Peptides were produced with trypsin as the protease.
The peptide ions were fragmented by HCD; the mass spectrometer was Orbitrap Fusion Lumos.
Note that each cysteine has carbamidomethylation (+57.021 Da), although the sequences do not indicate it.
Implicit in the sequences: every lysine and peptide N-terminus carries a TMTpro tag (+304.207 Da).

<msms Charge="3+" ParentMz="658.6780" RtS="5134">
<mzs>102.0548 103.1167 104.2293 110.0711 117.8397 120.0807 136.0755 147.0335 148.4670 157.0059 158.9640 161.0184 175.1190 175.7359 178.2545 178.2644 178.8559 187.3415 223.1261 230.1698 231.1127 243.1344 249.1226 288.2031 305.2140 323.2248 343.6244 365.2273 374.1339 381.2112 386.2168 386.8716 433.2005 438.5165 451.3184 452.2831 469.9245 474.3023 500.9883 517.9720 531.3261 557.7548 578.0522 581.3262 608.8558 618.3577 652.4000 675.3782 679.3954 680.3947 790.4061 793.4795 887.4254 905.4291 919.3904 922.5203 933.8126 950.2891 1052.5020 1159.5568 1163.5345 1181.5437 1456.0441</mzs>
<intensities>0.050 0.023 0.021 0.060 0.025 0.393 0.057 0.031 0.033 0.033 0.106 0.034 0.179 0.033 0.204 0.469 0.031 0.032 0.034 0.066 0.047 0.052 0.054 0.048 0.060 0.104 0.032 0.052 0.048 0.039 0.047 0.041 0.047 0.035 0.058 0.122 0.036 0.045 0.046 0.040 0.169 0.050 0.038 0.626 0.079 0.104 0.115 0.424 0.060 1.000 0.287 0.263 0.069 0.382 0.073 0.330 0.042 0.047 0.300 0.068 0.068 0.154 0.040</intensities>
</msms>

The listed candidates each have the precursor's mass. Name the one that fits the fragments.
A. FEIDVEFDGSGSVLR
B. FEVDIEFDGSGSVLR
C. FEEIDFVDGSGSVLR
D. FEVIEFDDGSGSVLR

D.

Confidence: almost certain
Ions assigned: 102.0548 -> imm(E), 120.0807 -> imm(F), 175.1190 -> y_1, 243.1344 -> int. IE, 288.2031 -> y_2, 305.2140 -> cleaved tag, 452.2831 -> b_1, 474.3023 -> y_4, 531.3261 -> y_5, 581.3262 -> b_2, 618.3577 -> y_6, 652.4000 -> a_3, 675.3782 -> y_7, 680.3947 -> b_3, 790.4061 -> y_8, 793.4795 -> b_4, 887.4254 -> y_9-H2O, 905.4291 -> y_9, 922.5203 -> b_5, 1052.5020 -> y_10, 1163.5345 -> y_11-H2O, 1181.5437 -> y_11